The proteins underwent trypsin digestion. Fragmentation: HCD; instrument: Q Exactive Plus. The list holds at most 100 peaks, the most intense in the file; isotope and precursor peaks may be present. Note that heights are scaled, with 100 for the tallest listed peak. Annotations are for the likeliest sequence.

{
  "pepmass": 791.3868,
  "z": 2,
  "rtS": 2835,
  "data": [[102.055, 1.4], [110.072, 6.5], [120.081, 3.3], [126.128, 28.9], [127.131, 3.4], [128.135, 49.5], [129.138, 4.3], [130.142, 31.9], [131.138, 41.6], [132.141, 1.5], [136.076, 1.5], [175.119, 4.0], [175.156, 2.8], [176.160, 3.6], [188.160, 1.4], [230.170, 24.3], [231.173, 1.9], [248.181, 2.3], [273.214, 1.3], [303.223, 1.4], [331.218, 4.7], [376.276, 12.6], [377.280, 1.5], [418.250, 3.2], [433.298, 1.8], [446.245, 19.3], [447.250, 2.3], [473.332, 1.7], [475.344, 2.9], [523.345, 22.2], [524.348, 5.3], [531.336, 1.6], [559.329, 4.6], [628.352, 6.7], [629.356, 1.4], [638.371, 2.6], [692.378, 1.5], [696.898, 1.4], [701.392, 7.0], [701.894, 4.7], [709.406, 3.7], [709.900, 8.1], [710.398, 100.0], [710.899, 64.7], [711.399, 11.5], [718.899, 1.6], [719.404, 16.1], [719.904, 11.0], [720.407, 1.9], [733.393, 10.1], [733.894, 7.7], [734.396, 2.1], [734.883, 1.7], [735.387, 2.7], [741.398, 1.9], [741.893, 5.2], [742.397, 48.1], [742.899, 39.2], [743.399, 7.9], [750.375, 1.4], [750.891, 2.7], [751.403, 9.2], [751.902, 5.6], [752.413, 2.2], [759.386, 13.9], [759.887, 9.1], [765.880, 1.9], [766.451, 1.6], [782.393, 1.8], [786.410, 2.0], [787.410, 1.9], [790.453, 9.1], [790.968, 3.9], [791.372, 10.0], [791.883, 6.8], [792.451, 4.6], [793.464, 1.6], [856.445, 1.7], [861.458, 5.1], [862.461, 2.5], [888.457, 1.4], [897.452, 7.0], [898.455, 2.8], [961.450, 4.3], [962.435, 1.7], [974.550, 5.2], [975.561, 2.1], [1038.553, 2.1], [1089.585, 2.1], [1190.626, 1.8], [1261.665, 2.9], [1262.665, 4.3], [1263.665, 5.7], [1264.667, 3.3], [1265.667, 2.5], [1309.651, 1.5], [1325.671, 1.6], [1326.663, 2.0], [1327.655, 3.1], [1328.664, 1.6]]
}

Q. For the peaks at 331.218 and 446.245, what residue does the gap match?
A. The residue mass of aspartate (D) is 115.027, which matches the gap of 115.027.

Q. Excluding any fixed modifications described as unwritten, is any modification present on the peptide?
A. Yes, the peptide carries a TMT 6/10/11-plex tag on the N-terminus, phosphorylation on S4, oxidation on M5 and a TMT 6/10/11-plex tag on K9.

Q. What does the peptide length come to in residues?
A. The peptide has 9 residues.

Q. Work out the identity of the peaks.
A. immonium F 120.081, tag reporter 126.128, tag reporter 127.131, tag reporter 128.135, tag reporter 129.138, tag reporter 130.142, tag reporter 131.138, tag reporter isotope 132.141, intact tag 230.170, intact tag isotope 231.173, a1 303.223, b1 331.218, y1 376.276, y1 isotope 377.280, a2 418.250, b2 446.245, b2 isotope 447.250, y2 523.345, y2 isotope 524.348, a3 531.336, b3 559.329, b4-H3PO4 628.352, b4-H3PO4 isotope 629.356, y3 638.371, y4-NH3 692.378, y4 709.406, parent-H3PO4++ 742.397, parent-H3PO4++ isotope 742.899, parent-H3PO4++ 2nd isotope 743.399, parent-CH4SO++ 759.386, parent-CH4SO++ isotope 759.887, y5-CH4SO 792.451, y5 856.445, b7-H3PO4 961.450, y7-H3PO4 1038.553

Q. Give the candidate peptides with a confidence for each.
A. [+229.1629]-TDIS[+79.9663]M[+15.9949]ADFK[+229.1629]
Match confidence: 0.99
Other candidates: n/a

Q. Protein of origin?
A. Polymeric immunoglobulin receptor (Pigr, O70570), residues 686 to 694.

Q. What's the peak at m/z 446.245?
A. At m/z 446.245: b2, corresponding to the first 2 residues (TD), charge 1+.

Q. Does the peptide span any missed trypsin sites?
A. No.